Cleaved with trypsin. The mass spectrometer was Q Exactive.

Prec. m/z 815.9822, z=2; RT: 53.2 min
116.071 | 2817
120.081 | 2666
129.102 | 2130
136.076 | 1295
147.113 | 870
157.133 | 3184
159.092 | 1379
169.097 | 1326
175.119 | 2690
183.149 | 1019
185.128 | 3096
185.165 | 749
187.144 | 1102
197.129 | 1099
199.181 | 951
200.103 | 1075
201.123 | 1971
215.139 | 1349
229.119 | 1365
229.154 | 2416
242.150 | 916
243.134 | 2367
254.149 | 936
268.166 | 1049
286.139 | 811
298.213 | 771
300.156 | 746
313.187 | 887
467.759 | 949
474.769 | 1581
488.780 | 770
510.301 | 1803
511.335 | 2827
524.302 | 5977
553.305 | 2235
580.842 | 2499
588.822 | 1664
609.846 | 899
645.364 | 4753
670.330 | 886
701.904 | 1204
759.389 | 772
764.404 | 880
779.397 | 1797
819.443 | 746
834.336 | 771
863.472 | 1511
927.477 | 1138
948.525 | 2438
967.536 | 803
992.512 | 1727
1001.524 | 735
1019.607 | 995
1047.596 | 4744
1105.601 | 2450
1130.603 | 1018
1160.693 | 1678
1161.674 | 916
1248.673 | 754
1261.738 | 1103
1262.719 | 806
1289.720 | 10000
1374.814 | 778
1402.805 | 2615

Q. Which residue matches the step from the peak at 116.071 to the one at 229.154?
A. The residue matching the gap of 113.083 is leucine or isoleucine (L/I), residue mass 113.084.

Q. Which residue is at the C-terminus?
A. P (proline).

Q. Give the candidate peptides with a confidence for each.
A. AIIGRPPENVLEILP
Estimated confidence: 99%
Alternatives: -

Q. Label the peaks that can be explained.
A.
y_1 116.071
a_2 157.133
b_2 185.128
internal LE-28 215.139
y_2 229.154
internal LE 243.134
b_3 298.213
b_9^2+ 474.769
b_5 511.335
b_10^2+ 524.302
b_11^2+ 580.842
b_12^2+ 645.364
b_13^2+ 701.904
b_9 948.525
a_10 1019.607
b_10 1047.596
b_12 1289.720
a_13 1374.814
b_13 1402.805